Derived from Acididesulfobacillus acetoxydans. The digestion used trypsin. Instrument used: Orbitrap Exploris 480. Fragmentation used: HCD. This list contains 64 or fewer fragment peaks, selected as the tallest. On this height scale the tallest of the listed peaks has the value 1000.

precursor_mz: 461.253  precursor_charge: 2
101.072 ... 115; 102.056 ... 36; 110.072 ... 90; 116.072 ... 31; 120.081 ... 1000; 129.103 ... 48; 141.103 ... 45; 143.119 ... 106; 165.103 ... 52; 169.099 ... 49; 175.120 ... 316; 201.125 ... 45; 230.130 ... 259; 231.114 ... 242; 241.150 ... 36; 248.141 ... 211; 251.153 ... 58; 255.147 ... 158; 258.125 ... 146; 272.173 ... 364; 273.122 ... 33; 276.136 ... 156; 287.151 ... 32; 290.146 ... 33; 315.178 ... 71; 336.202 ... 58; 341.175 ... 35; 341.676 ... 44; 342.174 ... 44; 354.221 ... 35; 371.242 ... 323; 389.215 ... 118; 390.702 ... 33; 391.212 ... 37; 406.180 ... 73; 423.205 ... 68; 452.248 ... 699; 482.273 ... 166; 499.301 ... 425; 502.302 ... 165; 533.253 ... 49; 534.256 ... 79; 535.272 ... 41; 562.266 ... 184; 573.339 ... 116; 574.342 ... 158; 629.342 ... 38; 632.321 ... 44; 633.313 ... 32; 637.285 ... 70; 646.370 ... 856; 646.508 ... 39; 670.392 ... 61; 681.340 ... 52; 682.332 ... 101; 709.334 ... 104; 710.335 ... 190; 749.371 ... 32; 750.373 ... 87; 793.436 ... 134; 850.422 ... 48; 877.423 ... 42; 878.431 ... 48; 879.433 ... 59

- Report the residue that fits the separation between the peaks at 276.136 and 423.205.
  Delta = 147.069; match: phenylalanine (F) (residue mass 147.068).

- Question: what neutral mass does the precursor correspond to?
  920.491 Da; that is (m/z − 1.00728) times 2.

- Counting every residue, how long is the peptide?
  7 residues.

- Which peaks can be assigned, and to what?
  101.072 a1 | 120.081 F immonium | 175.120 y1 | 248.141 a2 | 255.147 y2-NH3 | 258.125 b2-H2O | 272.173 y2 | 276.136 b2 | 315.178 y5-NH3++ | 371.242 y3 | 406.180 b3-NH3 | 423.205 b3 | 452.248 p-H2O++ | 482.273 y4-NH3 | 499.301 y4 | 533.253 b4-H2O | 629.342 y5-NH3 | 632.321 b5-H2O | 633.313 b5-NH3 | 646.370 y5 | 793.436 y6

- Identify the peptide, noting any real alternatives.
  QFFQVPR
How sure: high
Alternatives: -
Another precursor seems to contribute: FREEFPAIVDR/3 at m/z 460.24, with 290.146 y2 | 389.215 y3 | 502.302 y4 | 562.266 b4 | 573.339 y5 | 670.392 y6 | 709.334 b5 | 877.423 b7